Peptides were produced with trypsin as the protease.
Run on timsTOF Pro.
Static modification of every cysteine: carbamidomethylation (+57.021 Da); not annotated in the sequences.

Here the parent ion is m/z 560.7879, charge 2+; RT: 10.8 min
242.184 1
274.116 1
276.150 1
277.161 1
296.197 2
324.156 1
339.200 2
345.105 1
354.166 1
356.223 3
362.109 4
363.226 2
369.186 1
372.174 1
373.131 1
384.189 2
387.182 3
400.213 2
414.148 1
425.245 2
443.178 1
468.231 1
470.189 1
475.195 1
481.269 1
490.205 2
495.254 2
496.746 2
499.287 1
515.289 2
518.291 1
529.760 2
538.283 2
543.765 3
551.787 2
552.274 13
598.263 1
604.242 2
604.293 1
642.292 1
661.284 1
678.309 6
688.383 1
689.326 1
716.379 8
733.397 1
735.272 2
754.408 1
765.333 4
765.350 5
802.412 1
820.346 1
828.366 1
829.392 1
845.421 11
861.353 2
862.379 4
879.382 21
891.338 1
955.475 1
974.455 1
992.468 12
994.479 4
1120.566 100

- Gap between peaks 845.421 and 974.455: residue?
  With a residue mass of 129.043, glutamate (E) matches the gap of 129.034.

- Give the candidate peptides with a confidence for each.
  KLNSCLEEK 99%

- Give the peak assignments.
  242.18	b(2)
339.20	b(3)-NH3
354.17	internal LEE-H2O
356.22	b(3)
362.11	internal NSC
372.17	internal LEE
387.18	y(3)-H2O
425.25	b(4)-H2O
475.20	internal LNSC
496.75	y(8) 2+
518.29	y(4)
551.79	prec-H2O 2+
552.27	prec-NH3 2+
661.28	y(5)-NH3
678.31	y(5)
688.38	a(6)
716.38	b(6)
765.35	y(6)
845.42	b(7)
879.38	y(7)
974.46	b(8)
992.47	y(8)
1120.57	prec

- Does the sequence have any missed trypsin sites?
  Uncut after K1; total 1.

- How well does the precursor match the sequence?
  Calculated m/z: 560.7870; error: +1.6 ppm.

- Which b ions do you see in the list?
  b2, b3, b6, b7 and b8.

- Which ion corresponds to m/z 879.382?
  The peak at m/z 879.382 is assigned to y(7), which represents the last 7 residues (NSCLEEK), charge 1+.